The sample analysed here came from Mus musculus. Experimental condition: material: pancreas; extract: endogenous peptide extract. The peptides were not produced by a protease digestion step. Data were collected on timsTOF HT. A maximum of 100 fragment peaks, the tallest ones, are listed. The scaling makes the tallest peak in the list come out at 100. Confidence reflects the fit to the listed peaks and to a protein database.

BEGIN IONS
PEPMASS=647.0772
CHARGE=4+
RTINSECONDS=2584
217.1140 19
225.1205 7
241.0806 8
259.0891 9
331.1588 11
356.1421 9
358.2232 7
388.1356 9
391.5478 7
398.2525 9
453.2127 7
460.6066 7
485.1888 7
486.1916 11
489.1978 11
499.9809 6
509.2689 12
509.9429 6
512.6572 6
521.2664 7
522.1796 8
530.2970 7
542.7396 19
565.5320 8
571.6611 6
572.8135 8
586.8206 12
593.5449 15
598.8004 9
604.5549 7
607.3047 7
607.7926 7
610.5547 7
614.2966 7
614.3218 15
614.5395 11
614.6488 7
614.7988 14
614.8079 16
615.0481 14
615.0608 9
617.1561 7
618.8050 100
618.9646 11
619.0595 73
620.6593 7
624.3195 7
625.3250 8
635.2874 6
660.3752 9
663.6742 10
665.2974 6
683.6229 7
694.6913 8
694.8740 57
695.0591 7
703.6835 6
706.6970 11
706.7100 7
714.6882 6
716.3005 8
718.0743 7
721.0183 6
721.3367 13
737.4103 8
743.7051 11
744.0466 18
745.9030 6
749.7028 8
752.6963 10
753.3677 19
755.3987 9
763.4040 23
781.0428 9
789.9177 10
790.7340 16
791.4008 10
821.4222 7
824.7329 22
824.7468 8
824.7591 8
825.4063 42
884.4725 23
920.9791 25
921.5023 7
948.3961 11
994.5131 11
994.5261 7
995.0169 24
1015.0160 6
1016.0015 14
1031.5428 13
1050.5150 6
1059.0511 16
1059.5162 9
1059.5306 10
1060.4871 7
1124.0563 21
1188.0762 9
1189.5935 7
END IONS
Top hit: LPEEEFTVDHPFIFFIRHNPT
Confidence in the match: 99%
Modified residues: none
Formula: C123H173N29O33
Theoretical neutral mass: 2584.2751 Da
Precursor mass error: +1.8 ppm
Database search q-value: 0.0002
From protein: Leukocyte elastase inhibitor A (Serpinb1a, Q9D154)
Measured neutral mass: 2584.280 Da
Ion assignments:
217.1140,y2
331.1588,y3
356.1421,PEE internal
388.1356,EEE internal
485.1888,PEEE internal
509.2689,y12³⁺
572.8135,y9²⁺
607.3047,y5-NH3
614.3218,y15³⁺
618.8050,y20⁴⁺
619.0595,y20⁴⁺ iso1
624.3195,y5
694.8740,y11²⁺
706.6970,b17³⁺
721.3367,b12²⁺
737.4103,y6
763.4040,y12²⁺
824.7329,y20³⁺
884.4725,y7
920.9791,y15²⁺
994.5131,y16²⁺
995.0169,y16²⁺ iso1
1031.5428,y8
1050.5150,b17-H2O²⁺
1059.0511,y17²⁺
1059.5306,b17²⁺
1060.4871,b9
1188.0762,y19²⁺